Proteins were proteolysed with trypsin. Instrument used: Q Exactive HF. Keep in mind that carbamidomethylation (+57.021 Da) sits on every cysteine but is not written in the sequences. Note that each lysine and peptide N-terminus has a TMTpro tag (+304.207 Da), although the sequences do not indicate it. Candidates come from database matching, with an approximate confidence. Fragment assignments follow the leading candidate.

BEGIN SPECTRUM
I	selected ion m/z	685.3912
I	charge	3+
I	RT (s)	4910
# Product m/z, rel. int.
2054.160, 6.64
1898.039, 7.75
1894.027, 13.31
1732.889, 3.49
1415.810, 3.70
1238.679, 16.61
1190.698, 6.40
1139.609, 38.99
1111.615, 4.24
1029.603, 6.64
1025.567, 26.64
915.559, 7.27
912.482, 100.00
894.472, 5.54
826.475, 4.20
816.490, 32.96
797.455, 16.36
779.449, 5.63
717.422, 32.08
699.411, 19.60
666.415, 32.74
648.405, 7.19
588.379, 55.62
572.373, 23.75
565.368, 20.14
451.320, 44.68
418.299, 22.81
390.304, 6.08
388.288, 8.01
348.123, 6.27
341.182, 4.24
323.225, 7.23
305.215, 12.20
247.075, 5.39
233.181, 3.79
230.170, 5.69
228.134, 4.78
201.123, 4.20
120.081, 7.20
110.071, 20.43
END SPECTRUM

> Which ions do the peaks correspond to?
y1 +K = 451.320 | y2 +H = 588.379 | y3 +E = 717.422 | y4 +V = 816.490 | y5 +V = 915.559 | y6 +N = 1029.603 | b1 +L = 418.299 | b2 +F = 565.368 | b3 +T = 666.415 | b4 +M = 797.455 | b5 +D = 912.482 | b6 +L = 1025.567 | b7 +N = 1139.609 | b8 +V = 1238.679 | y3-H2O = 699.411 | b3-H2O = 648.405 | b4-H2O = 779.449 | b5-H2O = 894.472 | a1 = 390.304 | a7 = 1111.615 | parent = 2054.160 | int LN = 228.134 | int MD = 247.075 | int TMD = 348.123 | Imm-H = 110.071 | Imm-F = 120.081 | intact tag = 305.215

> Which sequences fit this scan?
LFTMDLNVVEHK (high)

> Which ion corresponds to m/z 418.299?
m/z 418.299 corresponds to b1, i.e. the first residue (L), charge 1+.